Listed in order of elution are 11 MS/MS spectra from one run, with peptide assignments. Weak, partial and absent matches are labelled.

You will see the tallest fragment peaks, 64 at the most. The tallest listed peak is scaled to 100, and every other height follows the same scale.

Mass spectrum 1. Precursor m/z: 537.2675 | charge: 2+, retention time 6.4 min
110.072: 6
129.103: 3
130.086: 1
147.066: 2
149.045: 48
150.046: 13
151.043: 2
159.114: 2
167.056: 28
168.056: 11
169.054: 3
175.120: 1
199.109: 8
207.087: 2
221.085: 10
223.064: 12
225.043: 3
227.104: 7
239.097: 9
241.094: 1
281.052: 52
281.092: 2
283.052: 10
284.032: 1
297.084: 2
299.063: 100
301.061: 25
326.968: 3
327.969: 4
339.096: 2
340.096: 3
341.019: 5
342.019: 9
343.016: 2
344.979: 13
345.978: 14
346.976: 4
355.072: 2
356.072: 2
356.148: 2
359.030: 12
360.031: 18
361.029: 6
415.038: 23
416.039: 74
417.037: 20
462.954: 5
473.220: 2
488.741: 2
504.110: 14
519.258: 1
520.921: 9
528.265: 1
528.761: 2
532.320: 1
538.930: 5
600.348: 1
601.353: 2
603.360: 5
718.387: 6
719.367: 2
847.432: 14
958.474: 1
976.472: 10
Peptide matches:
1. PEEDAQTRK	0.85
2. another sequence or form	0.15
Molecular formula: C43H72N14O18
Calculated monoisotopic mass: 1072.5149 Da
Precursor mass error: +5.2 ppm
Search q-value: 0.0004
Protein's organism: Saccharomyces cerevisiae
Fragment annotation:
y(1)-H2O: 129.103
y(1)-NH3: 130.086
a(2): 199.109
b(2): 227.104
b(3): 356.148
y(8)++: 488.741
precursor-H2O++: 528.265
precursor-NH3++: 528.761
y(4): 532.320
y(5): 603.360
y(6): 718.387
y(7): 847.432
y(8)-H2O: 958.474
y(8): 976.472

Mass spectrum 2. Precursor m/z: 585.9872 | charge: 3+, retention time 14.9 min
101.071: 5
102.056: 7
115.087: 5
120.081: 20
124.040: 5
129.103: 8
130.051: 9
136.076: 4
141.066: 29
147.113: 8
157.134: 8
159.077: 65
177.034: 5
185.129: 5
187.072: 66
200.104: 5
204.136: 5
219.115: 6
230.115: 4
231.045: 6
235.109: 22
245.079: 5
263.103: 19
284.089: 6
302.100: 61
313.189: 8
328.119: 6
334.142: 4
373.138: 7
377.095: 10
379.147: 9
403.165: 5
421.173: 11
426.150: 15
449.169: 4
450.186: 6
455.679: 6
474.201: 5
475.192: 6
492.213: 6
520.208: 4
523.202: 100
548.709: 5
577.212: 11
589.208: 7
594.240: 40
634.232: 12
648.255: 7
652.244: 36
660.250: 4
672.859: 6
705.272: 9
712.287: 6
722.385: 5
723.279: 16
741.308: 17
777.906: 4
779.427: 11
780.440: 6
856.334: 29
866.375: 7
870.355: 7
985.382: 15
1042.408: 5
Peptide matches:
1. IAQVANN[Deamidated]HKPLTYTGK	0.25
2. IAQVAN[Deamidated]NHKPLTYTGK	0.25
3. another sequence or form	0.50
Fragment annotation under the best match:
Q immonium: 101.071
y(1)-H2O: 129.103
Y immonium: 136.076
y(1): 147.113
a(2): 157.134
b(2): 185.129
y(2): 204.136
b(3): 313.189
y(12)++: 672.859
y(13)++: 722.385
y(14)-NH3++: 777.906
y(7): 779.427

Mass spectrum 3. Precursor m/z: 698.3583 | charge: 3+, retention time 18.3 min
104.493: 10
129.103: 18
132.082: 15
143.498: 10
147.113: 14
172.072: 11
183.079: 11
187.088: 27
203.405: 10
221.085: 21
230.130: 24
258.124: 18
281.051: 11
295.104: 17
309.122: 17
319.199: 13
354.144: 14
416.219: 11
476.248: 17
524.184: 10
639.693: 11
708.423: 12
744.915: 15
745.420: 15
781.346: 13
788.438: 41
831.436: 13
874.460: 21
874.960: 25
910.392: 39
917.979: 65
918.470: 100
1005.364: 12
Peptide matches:
1. AWSGDSPYHLNRPPKNPR as its M+1 isotope	0.90
Molecular formula: C93H138N30O26
Calculated monoisotopic mass: 2091.0399 Da
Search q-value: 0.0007
Protein's organism: Saccharomyces cerevisiae
Fragment annotation:
a(2): 230.130
b(2): 258.124
y(6): 708.423
y(12)++: 744.915
y(12)++ isotope: 745.420
y(13)++: 788.438
y(15)++: 874.460
y(15)++ isotope: 874.960
y(16)++: 917.979

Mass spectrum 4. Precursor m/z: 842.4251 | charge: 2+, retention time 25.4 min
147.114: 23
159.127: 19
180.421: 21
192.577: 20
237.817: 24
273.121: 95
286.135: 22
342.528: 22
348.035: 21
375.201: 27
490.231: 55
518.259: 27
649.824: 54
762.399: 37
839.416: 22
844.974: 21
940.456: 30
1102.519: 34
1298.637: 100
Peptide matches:
1. TGNLPVYSAYKN[Deamidated]GGNK	0.85
2. another sequence or form	0.15
Molecular formula: C74H114N20O25
Calculated monoisotopic mass: 1682.8264 Da
Precursor mass error: +5.5 ppm
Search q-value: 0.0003
Protein's organism: Saccharomyces cerevisiae
Fragment annotation:
y(1): 147.114
b(3): 273.121
y(4): 375.201
y(5): 490.231
y(12)++: 649.824
y(10): 1102.519
y(12): 1298.637

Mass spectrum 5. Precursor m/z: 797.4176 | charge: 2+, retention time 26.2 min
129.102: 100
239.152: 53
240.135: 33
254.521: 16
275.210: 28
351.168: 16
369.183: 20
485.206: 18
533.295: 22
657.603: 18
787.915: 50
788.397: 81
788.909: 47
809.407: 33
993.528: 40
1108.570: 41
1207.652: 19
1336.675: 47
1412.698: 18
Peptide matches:
1. QKEVDALFEEEKK as its M+1 isotope	0.99
Molecular formula: C70H113N17O25
Calculated monoisotopic mass: 1591.8094 Da
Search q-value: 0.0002
Protein's organism: Saccharomyces cerevisiae
Fragment annotation:
y(1)-H2O: 129.102
b(2)-H2O: 239.152
b(2)-NH3: 240.135
y(2): 275.210
b(3)-NH3: 369.183
y(4): 533.295
precursor-H2O++: 787.915
precursor-NH3++: 788.397
y(6): 809.407
y(8): 993.528
y(9): 1108.570
y(11): 1336.675

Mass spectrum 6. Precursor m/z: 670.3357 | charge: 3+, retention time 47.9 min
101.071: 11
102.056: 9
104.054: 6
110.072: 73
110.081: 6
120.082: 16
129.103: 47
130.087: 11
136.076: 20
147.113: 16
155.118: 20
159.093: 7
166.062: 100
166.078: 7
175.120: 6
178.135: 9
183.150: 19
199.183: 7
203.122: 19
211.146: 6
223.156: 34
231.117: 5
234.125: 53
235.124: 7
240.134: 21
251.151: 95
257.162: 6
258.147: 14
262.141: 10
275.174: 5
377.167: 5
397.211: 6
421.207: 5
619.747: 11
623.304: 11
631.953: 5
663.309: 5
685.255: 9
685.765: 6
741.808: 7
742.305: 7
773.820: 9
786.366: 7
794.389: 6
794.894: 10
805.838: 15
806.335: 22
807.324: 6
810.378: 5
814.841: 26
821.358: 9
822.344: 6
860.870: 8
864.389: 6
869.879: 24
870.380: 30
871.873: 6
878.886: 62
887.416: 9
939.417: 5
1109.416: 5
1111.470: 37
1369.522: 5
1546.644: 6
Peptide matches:
1. EKYPDKFNVTYFVDDK as its M+1 isotope	0.95
Molecular formula: C94H134N20O29
Calculated monoisotopic mass: 2006.9626 Da
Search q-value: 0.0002
Protein's organism: Saccharomyces cerevisiae
Fragment annotation:
a(1): 102.056
F immonium: 120.082
y(1)-H2O: 129.103
y(1)-NH3: 130.087
Y immonium: 136.076
y(1): 147.113
b(2)-H2O: 240.134
b(2): 258.147
y(2): 262.141
y(3): 377.167
b(3): 421.207
y(5): 623.304
y(6): 786.366
y(13)++: 794.389
y(13)++ isotope: 794.894
y(7): 887.416

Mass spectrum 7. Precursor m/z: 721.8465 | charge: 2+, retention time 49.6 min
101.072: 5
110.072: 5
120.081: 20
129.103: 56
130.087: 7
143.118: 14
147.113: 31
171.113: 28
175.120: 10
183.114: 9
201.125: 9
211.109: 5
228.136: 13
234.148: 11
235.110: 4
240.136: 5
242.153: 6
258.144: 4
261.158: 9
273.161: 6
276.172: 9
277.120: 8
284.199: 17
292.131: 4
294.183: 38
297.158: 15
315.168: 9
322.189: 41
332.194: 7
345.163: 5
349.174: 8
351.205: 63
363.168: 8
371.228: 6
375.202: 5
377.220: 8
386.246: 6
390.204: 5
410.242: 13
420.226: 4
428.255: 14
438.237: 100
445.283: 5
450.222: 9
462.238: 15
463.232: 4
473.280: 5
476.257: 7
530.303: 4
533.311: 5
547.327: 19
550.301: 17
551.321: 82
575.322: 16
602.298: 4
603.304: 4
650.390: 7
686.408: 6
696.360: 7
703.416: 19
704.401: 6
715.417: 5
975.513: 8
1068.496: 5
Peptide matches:
1. LNFDQEFVTN[Deamidated]SK	0.90
Molecular formula: C64H95N15O23
Calculated monoisotopic mass: 1441.6725 Da
Precursor mass error: +4.1 ppm
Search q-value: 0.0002
Protein's organism: Saccharomyces cerevisiae
Fragment annotation:
Q immonium: 101.072
F immonium: 120.081
y(1)-H2O: 129.103
y(1)-NH3: 130.087
y(1): 147.113
b(2)-NH3: 211.109
b(2): 228.136
y(2): 234.148
y(3): 349.174
b(3): 375.202
y(4): 450.222
y(6): 696.360
y(9): 1068.496

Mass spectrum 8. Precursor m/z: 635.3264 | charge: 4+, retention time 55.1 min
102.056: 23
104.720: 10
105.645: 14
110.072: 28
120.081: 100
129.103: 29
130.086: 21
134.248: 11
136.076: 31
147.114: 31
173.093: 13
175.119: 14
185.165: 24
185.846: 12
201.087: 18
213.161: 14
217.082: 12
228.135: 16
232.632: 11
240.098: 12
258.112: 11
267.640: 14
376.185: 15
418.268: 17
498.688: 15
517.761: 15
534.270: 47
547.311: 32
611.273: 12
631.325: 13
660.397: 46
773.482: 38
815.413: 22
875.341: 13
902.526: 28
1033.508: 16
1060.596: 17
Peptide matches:
1. PIHADPPSFAEQSTSAEILETGIK	0.90
Molecular formula: C112H176N28O39
Calculated monoisotopic mass: 2537.2649 Da
Precursor mass error: +4.5 ppm
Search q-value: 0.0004
Protein's organism: Saccharomyces cerevisiae
Fragment annotation:
E immonium: 102.056
H immonium: 110.072
F immonium: 120.081
y(1)-H2O: 129.103
y(1)-NH3: 130.086
y(1): 147.114
int AE-CO: 173.093
int AE: 201.087
int EQ-H2O: 240.098
int EQ: 258.112
b(5)++: 267.640
y(4): 418.268
b(5): 534.270
y(5): 547.311
b(6): 631.325
y(6): 660.397
y(7): 773.482
b(8): 815.413
y(8): 902.526
b(10): 1033.508
y(10): 1060.596

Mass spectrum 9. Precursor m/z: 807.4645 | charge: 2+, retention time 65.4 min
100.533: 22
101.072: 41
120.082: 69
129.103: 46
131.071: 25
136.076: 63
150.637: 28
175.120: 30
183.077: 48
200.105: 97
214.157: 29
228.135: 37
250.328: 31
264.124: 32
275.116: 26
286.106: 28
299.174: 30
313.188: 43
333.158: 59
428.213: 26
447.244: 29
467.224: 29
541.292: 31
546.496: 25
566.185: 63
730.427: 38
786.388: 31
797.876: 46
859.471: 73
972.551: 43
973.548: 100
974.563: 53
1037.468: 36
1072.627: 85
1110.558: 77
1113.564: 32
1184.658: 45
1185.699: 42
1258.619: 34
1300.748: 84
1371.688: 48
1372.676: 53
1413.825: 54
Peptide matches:
1. AQLDLVIEALNERK as its M+2 isotope	0.99
Molecular formula: C70H122N20O23
Calculated monoisotopic mass: 1610.8992 Da
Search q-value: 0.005
Protein's organism: Saccharomyces cerevisiae
Fragment annotation:
Q immonium: 101.072
y(1)-H2O: 129.103
b(2)-NH3: 183.077
b(2): 200.105
int ALN: 299.174
b(3): 313.188
b(4): 428.213
b(5): 541.292
y(6): 730.427
y(7): 859.471
y(8): 972.551
y(8) isotope: 973.548

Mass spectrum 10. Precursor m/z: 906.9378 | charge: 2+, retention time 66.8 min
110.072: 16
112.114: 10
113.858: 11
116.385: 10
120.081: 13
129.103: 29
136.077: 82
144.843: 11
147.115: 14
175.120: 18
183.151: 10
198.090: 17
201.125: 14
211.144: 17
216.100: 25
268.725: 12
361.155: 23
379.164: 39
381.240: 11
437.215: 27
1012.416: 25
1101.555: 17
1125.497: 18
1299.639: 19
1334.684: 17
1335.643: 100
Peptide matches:
1. NTYVPILSGANMN[Deamidated]FDR	0.65
2. NTYVPILSGAN[Deamidated]MNFDR	0.20
3. another sequence or form	0.15
Protein's organism: Saccharomyces cerevisiae
Fragment annotation under the best match:
F immonium: 120.081
Y immonium: 136.077
y(1): 175.120
int PI-CO: 183.151
b(2)-H2O: 198.090
int LS: 201.125
int PI: 211.144
b(2): 216.100
b(3)-H2O: 361.155
b(3): 379.164
y(3): 437.215
y(9): 1012.416
y(10): 1125.497
y(12): 1335.643

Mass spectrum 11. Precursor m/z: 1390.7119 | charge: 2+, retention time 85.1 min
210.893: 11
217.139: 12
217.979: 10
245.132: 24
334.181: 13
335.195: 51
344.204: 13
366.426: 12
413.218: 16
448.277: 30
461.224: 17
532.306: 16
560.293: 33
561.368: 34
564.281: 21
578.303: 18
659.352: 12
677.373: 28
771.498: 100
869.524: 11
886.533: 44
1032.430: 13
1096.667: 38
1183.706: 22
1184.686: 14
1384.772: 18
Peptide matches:
1. MIVSFVVDNSDSTSNSPIDPILLSTK as its M+1 isotope	0.80
2. MIVSFVVDN[Deamidated]SDSTSNSPIDPILLSTK	0.10
Protein's organism: Saccharomyces cerevisiae
Fragment annotation under the best match:
a(2): 217.139
b(2): 245.132
int VSF: 334.181
y(3): 335.195
b(3): 344.204
b(4)-H2O: 413.218
y(4): 448.277
b(5)-H2O: 560.293
y(5): 561.368
b(5): 578.303
b(6)-H2O: 659.352
b(6): 677.373
y(7): 771.498
y(8): 886.533
y(10): 1096.667
y(11): 1183.706
y(13): 1384.772

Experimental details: In terms of species, the sample is from Saccharomyces cerevisiae. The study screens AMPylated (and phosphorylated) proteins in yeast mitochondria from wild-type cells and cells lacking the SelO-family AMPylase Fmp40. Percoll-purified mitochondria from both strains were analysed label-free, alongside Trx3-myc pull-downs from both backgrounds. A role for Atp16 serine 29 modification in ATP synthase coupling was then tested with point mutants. Experimental condition: material: mitochondria; genotype: wild type; method: Orbitrap Exploris 480, DDA positive mode. Digested with trypsin. The fragments were produced by HCD.